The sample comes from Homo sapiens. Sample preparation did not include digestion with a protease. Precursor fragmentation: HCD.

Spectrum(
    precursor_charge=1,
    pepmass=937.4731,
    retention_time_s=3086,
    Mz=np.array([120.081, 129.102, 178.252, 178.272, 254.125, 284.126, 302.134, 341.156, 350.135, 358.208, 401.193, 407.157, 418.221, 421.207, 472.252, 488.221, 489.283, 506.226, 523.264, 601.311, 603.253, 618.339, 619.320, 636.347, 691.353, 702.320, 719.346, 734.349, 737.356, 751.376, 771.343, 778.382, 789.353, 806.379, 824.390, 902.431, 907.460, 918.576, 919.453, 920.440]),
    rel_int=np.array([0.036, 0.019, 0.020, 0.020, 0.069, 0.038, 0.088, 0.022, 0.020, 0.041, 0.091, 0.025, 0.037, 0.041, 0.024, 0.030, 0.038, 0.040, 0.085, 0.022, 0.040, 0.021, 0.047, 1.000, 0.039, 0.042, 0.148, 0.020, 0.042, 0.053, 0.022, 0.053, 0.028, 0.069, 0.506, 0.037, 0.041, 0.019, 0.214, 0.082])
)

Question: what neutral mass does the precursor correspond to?
936.466 Da, calculated as (m/z − 1.00728) × 1.

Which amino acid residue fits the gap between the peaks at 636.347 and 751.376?
A gap of 115.029 fits aspartate (D), residue mass 115.027.

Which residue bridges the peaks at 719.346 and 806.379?
Here the gap is 87.033, a match for serine (S) with its residue mass of 87.032.

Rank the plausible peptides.
VSDFGGRSL
Estimated confidence: 99%

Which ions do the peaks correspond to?
* 120.081 = imm(F)
* 302.134 = b3
* 350.135 = internal SDF
* 407.157 = internal SDFG
* 418.221 = internal FGGR
* 472.252 = y5-NH3
* 488.221 = b5-H2O
* 489.283 = y5
* 506.226 = b5
* 618.339 = y6-H2O
* 619.320 = y6-NH3
* 636.347 = y6
* 691.353 = a7
* 702.320 = b7-NH3
* 719.346 = b7
* 734.349 = y7-NH3
* 751.376 = y7
* 778.382 = a8
* 789.353 = b8-NH3
* 806.379 = b8
* 919.453 = precursor-H2O
* 920.440 = precursor-NH3